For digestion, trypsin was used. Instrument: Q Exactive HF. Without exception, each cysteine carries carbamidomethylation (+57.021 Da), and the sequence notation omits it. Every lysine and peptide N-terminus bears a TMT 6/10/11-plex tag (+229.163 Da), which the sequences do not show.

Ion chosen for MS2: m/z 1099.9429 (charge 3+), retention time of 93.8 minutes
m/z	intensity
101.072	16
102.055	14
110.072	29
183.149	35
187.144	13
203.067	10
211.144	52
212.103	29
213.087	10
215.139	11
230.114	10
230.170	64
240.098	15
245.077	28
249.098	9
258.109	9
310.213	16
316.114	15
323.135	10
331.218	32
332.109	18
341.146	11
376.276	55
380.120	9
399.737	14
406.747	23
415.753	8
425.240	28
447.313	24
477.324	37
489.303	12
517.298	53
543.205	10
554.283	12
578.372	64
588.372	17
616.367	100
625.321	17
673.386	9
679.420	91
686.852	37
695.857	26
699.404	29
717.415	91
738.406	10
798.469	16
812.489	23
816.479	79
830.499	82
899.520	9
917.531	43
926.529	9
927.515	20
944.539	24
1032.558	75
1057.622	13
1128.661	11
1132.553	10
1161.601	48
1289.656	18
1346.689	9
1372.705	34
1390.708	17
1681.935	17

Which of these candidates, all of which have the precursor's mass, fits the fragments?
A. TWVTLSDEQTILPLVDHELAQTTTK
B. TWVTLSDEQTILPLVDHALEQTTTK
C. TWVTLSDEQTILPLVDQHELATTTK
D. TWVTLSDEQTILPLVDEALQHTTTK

Option D: TWVTLSDEQTILPLVDEALQHTTTK.

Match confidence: high, 99%
Fragment ions: 376.276 is y(1), 477.324 is y(2), 578.372 is y(3), 679.420 is y(4), 816.479 is y(5), 944.539 is y(6), 1057.622 is y(7), 1128.661 is y(8), 1681.935 is y(13), 331.218 is b(1), 517.298 is b(2), 616.367 is b(3), 717.415 is b(4), 830.499 is b(5), 917.531 is b(6), 1032.558 is b(7), 1161.601 is b(8), 1289.656 is b(9), 1390.708 is b(10), 798.469 is y(5)-H2O, 399.737 is y(5)-H2O^2+, 926.529 is y(6)-H2O, 927.515 is y(6)-NH3, 699.404 is b(4)-H2O, 812.489 is b(5)-H2O, 899.520 is b(6)-H2O, 489.303 is a(2), 588.372 is a(3), 183.149 is internal LP-CO, 187.144 is internal TL-CO, 203.067 is internal SD, 211.144 is internal LP, 212.103 is internal QT-H2O, 215.139 is internal TL, 230.114 is internal QT, 240.098 is internal EQ-H2O, 245.077 is internal DE, 258.109 is internal EQ, 310.213 is internal PLV, 316.114 is internal DEA, 332.109 is internal SDE, 425.240 is internal PLVD, 554.283 is internal PLVDE, 625.321 is internal PLVDEA, 101.072 is immonium Q, 102.055 is immonium E, 110.072 is immonium H, 230.170 is tag ion